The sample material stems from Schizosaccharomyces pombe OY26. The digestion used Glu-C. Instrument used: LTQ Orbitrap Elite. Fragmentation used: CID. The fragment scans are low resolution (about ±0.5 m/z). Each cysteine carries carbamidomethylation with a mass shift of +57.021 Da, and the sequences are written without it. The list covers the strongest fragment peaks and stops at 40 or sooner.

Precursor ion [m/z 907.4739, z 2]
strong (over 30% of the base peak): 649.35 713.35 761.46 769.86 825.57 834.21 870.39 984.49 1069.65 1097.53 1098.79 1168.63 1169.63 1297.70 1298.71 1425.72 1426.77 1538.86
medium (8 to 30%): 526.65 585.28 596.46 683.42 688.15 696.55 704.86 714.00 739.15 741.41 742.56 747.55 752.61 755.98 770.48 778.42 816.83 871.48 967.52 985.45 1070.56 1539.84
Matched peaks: [(741.41, "b6"), (870.39, "b7"), (984.49, "b8"), (1097.53, "b9"), (1168.63, "b10"), (1297.70, "b11"), (649.35, "b11++"), (1425.72, "b12"), (1538.86, "b13"), (769.86, "b13++"), (834.21, "b14++"), (596.46, "b5-NH3"), (967.52, "b8-NH3"), (585.28, "a5 or b10++"), (713.35, "b12++ or a6"), (871.48, "b7 isotope"), (985.45, "b8 isotope"), (1169.63, "b10 isotope"), (1298.71, "b11 isotope"), (1426.77, "b12 isotope"), (1539.84, "b13 isotope")]
Interpretation: LRKQSQENLAEQLQE (prob. 99%)
Chemical formula: C75H128N24O28; Monoisotopic mass: 1812.9330 Da; Mass error: +0.1 ppm; Bond coverage: 9 of 14; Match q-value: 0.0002; Protein: Large ribosomal subunit protein uL29 (rpl35, O74904); Position in protein: 8-22; Precursor neutral mass: 1812.933 Da